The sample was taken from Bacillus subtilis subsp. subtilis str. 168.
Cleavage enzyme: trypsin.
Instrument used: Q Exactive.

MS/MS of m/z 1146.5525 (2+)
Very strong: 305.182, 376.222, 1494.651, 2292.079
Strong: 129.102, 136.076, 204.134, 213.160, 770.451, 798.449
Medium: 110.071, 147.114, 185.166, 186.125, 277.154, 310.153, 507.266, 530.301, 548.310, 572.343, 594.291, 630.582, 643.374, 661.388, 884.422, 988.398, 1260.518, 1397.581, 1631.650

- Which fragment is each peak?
  y1 147.11
y2 204.13
y3 305.18
y5 507.27
y6 594.29
y13 1397.58
y14 1494.65
b2 213.16
b3 376.22
b6 661.39
b7 798.45
y1-H2O 129.10
y2-H2O 186.13
b5-H2O 572.34
b6-H2O 643.37
b16-H2O++ 884.42
a2 185.17
a7 770.45
parent 2292.08
LY internal 277.15
immonium H 110.07
immonium Y 136.08

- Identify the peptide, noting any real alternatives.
  VLYITAHPHDEATSYSMATGK - 98%

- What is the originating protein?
  FMN-dependent NADH:quinone oxidoreductase 2 (azoR2, O32224), residues 4 to 24.